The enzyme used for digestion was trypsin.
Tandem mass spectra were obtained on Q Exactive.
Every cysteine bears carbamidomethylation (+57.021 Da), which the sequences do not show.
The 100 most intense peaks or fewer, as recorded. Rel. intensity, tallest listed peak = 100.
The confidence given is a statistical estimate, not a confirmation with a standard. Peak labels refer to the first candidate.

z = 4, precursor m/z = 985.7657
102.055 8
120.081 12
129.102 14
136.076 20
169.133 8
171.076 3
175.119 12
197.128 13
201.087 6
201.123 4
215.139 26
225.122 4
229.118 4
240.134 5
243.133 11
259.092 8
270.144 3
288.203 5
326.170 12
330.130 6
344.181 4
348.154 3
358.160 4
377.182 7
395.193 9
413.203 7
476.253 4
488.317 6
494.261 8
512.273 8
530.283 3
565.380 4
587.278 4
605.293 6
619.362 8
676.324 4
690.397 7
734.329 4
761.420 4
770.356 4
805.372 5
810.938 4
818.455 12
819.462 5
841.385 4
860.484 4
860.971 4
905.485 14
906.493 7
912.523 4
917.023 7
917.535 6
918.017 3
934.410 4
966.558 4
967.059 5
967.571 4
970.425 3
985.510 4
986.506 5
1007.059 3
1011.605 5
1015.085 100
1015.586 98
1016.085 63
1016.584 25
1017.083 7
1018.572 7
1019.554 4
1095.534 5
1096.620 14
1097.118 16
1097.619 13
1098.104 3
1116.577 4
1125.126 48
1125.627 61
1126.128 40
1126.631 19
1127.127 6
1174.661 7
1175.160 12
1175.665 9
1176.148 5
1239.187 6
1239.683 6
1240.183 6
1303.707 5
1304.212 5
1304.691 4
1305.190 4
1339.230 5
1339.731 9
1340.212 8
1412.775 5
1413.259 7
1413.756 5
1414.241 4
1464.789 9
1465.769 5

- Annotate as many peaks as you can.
  102.055	a1
120.081	Imm-F
136.076	Imm-Y
169.133	int(PV-CO)
175.119	y1
197.128	int(PV)
201.087	int(EA)
201.123	int(LS)
215.139	a2
225.122	b2-H2O
229.118	int(VE)
243.133	b2
259.092	int(EE)
288.203	y2
326.170	b3-H2O
330.130	int(EEA)
344.181	b3
348.154	int(FAE)
358.160	int(VEE)
413.203	b4-H2O
476.253	int(AEKF)
488.317	y4
512.273	b5-H2O
530.283	b5
565.380	int(PVLVR)
619.362	y5
690.397	y6
770.356	b7-H2O
810.938	y15^2
818.455	y8
819.462	y8 13C
841.385	b8-H2O
860.484	y16^2
905.485	y9
906.493	y9 13C
917.023	y17^2
966.558	y18^2
967.059	y18^2 13C
970.425	b9-H2O
1015.085	y19^2
1015.586	y19^2 13C
1016.085	y19^2 13C2
1016.584	y19^2 13C3
1018.572	y10
1096.620	y20^2
1097.118	y20^2 13C
1097.619	y20^2 13C2
1125.126	y21^2
1125.627	y21^2 13C
1126.128	y21^2 13C2
1126.631	y21^2 13C3
1174.661	y22^2
1175.160	y22^2 13C
1175.665	y22^2 13C2
1239.187	y23^2
1239.683	y23^2 13C
1240.183	y23^2 13C2
1303.707	y24^2
1304.212	y24^2 13C
1339.230	y25^2
1339.731	y25^2 13C
1412.775	y26^2
1464.789	y14

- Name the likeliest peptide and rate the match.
  ELTSVEEAEKFAEEVGYPVLVRPSYVLSGAAMTVIR
Posterior probability: 99%

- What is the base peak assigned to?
  m/z 1015.085 is identified as y19^2, representing the last 19 residues (PVLVRPSYVLSGAAMTVIR), charge 2+.

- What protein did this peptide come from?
  Carbamoyl phosphate synthase arginine-specific large chain, mitochondrial (arg-3, Q7SH52), residues 769 to 804.

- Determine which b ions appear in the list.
  b2, b3 and b5.